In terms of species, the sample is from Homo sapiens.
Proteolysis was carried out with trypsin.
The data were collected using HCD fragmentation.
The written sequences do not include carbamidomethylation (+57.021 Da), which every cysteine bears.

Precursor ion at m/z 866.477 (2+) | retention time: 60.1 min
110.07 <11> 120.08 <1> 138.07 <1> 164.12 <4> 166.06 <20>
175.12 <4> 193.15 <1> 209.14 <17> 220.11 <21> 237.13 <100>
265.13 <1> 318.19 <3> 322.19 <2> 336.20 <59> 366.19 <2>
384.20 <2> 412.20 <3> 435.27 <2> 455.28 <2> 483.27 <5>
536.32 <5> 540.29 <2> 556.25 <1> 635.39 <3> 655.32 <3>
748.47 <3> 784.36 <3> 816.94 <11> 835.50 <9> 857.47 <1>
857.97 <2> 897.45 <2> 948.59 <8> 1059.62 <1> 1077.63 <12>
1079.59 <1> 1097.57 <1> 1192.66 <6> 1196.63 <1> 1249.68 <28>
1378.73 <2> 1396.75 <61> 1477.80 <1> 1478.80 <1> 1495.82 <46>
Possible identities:
#1 VHVFGDELSLVTLFR	0.99
Modifications: none
Calculated mass: 1730.9356 Da
Intensity explained: 88%
Backbone bonds with an ion: 14 of 14
Protein match: Tumor necrosis factor ligand superfamily member 13B (TNFSF13B, Q9Y275)
Position in protein: 217-231
Species: Homo sapiens
Order not fixed by the main ion series: none
Peak assignments: 110.07 immonium H, 120.08 immonium F, 175.12 y(1), 209.14 a(2), 237.13 b(2), 318.19 b(3)-H2O, 322.19 y(2), 336.20 b(3), 384.20 internal-HVF, 435.27 y(3), 455.28 a(4), 483.27 b(4), 536.32 y(4), 540.29 b(5), 635.39 y(5), 655.32 b(6), 748.47 y(6), 784.36 b(7), 816.94 y(14)²⁺, 835.50 y(7), 857.47 parent-H2O²⁺, 857.97 parent-H2O²⁺ iso1, 897.45 b(8), 948.59 y(8), 1059.62 y(9)-H2O, 1077.63 y(9), 1097.57 b(10), 1192.66 y(10), 1196.63 b(11), 1249.68 y(11), 1378.73 y(12)-H2O, 1396.75 y(12), 1477.80 y(13)-H2O, 1478.80 y(13)-NH3, 1495.82 y(13)